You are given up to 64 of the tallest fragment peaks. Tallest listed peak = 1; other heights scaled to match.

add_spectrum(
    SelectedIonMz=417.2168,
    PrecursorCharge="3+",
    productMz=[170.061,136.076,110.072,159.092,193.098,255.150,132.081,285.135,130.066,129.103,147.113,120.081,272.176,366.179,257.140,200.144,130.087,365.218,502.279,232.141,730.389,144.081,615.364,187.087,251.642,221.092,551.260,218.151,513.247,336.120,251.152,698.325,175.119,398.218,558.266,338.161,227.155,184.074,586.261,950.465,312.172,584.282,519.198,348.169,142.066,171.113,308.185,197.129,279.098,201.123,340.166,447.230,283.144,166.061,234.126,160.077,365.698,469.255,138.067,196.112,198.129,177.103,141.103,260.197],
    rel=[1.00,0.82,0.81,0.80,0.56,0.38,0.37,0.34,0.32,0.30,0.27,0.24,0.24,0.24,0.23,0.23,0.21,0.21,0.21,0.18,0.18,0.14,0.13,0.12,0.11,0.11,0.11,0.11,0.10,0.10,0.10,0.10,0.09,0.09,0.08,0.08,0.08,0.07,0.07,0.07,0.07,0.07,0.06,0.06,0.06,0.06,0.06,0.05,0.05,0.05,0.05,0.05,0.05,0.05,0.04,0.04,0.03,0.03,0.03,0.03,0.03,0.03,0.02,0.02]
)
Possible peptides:
1. WLGYDLHFAK (prob. 99%)
Modifications: none
Precursor error: -0.5 ppm
Cleavages seen: 8 of 9
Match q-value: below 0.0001
Protein: Dolichyl-phosphate-mannose--protein mannosyltransferase (NCU09332, Q7SD53)
Residues: 765-774
Organism: Neurospora crassa
Measured neutral mass: 1248.629 Da
Peak identities: 110.072: immonium H, 120.081: immonium F, 129.103: y1-H2O, 130.087: y1-NH3, 136.076: immonium Y, 147.113: y1, 159.092: immonium W, 171.113: int. LG, 193.098: int. GY-CO, 201.123: y2-NH3, 218.151: y2, 221.092: int. GY, 251.152: int. LH, 251.642: y4 2+, 257.140: int. HF-CO, 272.176: a2, 279.098: int. YD, 285.135: int. HF, 308.185: y5 2+, 336.120: int. GYD, 365.218: y3, 365.698: y6 2+, 366.179: int. DLH, 398.218: int. LHF, 447.230: y7 2+, 469.255: int. LHFA, 502.279: y4, 513.247: int. DLHF, 615.364: y5, 730.389: y6, 950.465: y8

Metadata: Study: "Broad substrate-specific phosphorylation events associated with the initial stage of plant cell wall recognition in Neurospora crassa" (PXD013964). Biological source: Neurospora crassa. Experimental condition: strain: FGSC 2489; genotype: wild type; medium: Vogel's salts, pre-grown on 2% sucrose; treatment: D-xylose; dose: 2 mM; time: 2 minute. Cleaved with trypsin. Mass spectrometer: Q Exactive.